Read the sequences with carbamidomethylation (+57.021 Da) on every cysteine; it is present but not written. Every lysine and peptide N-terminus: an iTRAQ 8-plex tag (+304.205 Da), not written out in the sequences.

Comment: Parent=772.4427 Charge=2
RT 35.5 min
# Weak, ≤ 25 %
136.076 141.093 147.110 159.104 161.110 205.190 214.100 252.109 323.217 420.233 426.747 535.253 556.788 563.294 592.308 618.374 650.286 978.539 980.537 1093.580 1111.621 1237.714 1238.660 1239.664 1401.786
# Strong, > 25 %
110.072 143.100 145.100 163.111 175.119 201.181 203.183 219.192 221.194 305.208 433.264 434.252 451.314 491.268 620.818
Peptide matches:
- QGFELVDK - fairly high
PTMs: only the fixed ones | Calculated monoisotopic mass: 1542.8867 Da | Error: -10.3 ppm | Explained intensity: 16% | Bond coverage: 3 of 7 | Residues whose order the peaks leave open: G2-V6
Peak assignments: 451.314 y1; 1111.621 y7; 433.264 b1; 978.539 b6; 1093.580 b7; 305.208 whole tag

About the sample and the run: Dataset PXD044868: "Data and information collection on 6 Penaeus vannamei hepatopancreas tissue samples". The sample was prepared from Penaeus vannamei. Experimental condition: material: hepatopancreas; treatment: white spot syndrome virus infection; time: 12 h post infection. Peptides were generated by digestion with trypsin. Mass spectrometer used: Q Exactive HF.